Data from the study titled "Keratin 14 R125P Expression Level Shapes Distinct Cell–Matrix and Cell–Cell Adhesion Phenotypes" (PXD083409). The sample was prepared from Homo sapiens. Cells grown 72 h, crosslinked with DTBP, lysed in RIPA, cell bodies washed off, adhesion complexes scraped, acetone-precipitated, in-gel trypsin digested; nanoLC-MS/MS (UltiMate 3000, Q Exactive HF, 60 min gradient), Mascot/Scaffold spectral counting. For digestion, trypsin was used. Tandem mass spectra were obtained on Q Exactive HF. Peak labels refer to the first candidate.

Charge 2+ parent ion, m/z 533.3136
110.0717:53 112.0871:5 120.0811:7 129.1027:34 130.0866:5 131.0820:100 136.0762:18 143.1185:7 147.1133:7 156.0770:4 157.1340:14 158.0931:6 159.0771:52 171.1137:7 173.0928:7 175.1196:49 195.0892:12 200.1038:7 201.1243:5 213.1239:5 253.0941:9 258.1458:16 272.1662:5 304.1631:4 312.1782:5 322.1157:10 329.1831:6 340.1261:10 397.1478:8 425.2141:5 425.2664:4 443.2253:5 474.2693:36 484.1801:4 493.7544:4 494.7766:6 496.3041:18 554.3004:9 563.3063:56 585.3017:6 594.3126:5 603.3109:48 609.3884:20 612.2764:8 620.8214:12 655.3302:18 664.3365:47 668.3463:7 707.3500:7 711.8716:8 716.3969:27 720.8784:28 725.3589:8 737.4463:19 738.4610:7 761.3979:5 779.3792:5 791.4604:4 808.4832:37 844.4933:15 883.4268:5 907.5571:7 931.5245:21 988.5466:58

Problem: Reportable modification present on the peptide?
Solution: No.

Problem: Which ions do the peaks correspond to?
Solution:
110.0717: imm H
112.0871: imm R-NH3
131.0820: a2
158.0931: y1-NH3
159.0771: b2
175.1196: y1
258.1458: b3
312.1782: y2
329.1831: b4
425.2664: y3
496.3041: y4
609.3884: y5
737.4463: y6
791.4604: y7-NH3
808.4832: y7
907.5571: y8

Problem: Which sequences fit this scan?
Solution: SAVAQIALHR, probability 99%

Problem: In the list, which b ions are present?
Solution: b2, b3 and b4.

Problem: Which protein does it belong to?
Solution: Semaphorin-3B (SEMA3B, Q13214), residues 506 to 515.

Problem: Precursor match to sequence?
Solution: The theoretical m/z is 533.3118, which gives an error of +3.3 ppm.

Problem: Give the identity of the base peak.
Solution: m/z 131.0820 represents a2, namely the first 2 residues (SA), charge 1+, minus CO.